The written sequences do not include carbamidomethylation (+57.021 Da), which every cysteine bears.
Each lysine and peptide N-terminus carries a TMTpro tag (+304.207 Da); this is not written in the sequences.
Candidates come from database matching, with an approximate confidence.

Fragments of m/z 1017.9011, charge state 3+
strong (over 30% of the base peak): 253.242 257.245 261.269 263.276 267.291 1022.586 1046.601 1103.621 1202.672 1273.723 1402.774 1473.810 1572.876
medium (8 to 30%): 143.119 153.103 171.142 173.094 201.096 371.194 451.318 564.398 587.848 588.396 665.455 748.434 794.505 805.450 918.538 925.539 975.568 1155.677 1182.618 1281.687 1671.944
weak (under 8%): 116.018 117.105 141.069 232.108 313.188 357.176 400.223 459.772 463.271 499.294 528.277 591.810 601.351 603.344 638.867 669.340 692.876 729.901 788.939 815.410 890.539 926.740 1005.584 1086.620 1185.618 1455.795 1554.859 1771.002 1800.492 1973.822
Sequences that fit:
* GLLCGLGAGVAEAVVVVCPMETIK, probability 0.99
Chemical formula: C122[13C]14H233N29[15N]4O38S3 | Cleavages seen: 21 of 23 | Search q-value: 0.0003 | Precursor neutral mass: 3050.681 Da
Assigned peaks: 451.318 -> y1 | 564.398 -> y2 | 665.455 -> y3 | 794.505 -> y4 | 925.539 -> y5 | 463.271 -> y5(2+) | 1022.586 -> y6 | 1182.618 -> y7 | 591.810 -> y7(2+) | 1281.687 -> y8 | 588.396 -> b3 | 748.434 -> b4 | 805.450 -> b5 | 918.538 -> b6 | 975.568 -> b7 | 1046.601 -> b8 | 1103.621 -> b9 | 1202.672 -> b10 | 1273.723 -> b11 | 1402.774 -> b12 | 1473.810 -> b13 | 1572.876 -> b14 | 1671.944 -> b15 | 1771.002 -> b16 | 1455.795 -> b13-H2O | 1554.859 -> b14-H2O | 890.539 -> a6 | 357.176 -> int. GVAE | 371.194 -> int. VAEA

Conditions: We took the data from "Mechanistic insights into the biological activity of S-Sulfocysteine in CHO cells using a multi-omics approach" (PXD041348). Taxonomy: Cricetulus griseus. Experimental condition: run type: fraction series; strain: CHO-K1 GS; material: cells; extract: tryptic peptides, high pH reversed-phase fraction; fraction: fraction 1. The protein sample was treated with trypsin for digestion. Source instrument: timsTOF Pro.